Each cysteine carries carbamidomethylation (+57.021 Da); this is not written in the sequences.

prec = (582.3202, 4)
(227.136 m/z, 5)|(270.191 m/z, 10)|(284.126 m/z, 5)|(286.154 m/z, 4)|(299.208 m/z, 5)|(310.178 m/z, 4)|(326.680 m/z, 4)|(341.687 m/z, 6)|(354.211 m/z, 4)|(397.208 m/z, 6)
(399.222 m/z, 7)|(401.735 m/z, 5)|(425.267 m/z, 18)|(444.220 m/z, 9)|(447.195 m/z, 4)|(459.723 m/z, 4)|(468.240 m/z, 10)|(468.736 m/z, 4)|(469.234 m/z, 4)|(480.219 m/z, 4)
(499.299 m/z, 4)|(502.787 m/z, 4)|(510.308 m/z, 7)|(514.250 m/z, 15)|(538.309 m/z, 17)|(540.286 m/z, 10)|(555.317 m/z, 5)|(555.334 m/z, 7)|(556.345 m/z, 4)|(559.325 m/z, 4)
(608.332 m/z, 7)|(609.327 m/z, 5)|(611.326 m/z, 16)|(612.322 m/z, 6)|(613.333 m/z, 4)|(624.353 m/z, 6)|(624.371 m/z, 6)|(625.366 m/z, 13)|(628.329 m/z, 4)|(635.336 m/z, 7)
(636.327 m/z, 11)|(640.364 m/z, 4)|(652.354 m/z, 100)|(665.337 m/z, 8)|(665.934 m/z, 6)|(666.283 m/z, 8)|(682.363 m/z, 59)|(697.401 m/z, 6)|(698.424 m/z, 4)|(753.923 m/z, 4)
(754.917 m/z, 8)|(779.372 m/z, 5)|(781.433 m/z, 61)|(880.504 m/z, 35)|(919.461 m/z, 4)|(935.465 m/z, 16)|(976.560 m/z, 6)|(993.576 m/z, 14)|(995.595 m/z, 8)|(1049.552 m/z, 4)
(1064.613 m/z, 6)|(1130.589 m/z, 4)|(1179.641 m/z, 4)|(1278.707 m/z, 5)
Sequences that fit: {"(+27.99)-IKPGNNPADLVDAVIVAADHLR": "likely"}
Interpreted peaks:
  270.191 y2-H2O+
  284.126 internal PAD
  326.680 b6++
  341.687 y6++
  397.208 internal PADL
  399.222 internal ADLV
  425.267 y3+
  459.723 b9-NH3++
  468.240 b9++
  480.219 internal PGNNP
  510.308 a5+
  538.309 b5+
  540.286 y4+
  611.326 y5+
  624.353 a6+
  652.354 b6+
  665.337 y6-NH3+
  682.363 y6+
  753.923 y14++
  781.433 y7+
  935.465 b9+
  976.560 y9-NH3+
  993.576 y9+
  1064.613 y10+
  1130.589 b11-NH3+
  1179.641 y11+
  1278.707 y12+

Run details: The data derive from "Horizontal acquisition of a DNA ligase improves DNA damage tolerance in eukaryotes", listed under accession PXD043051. Origin (species): Adineta vaga. Recorded for this sample: material: whole animal soluble protein extract. Proteins were digested with trypsin. Acquisition instrument: timsTOF Pro.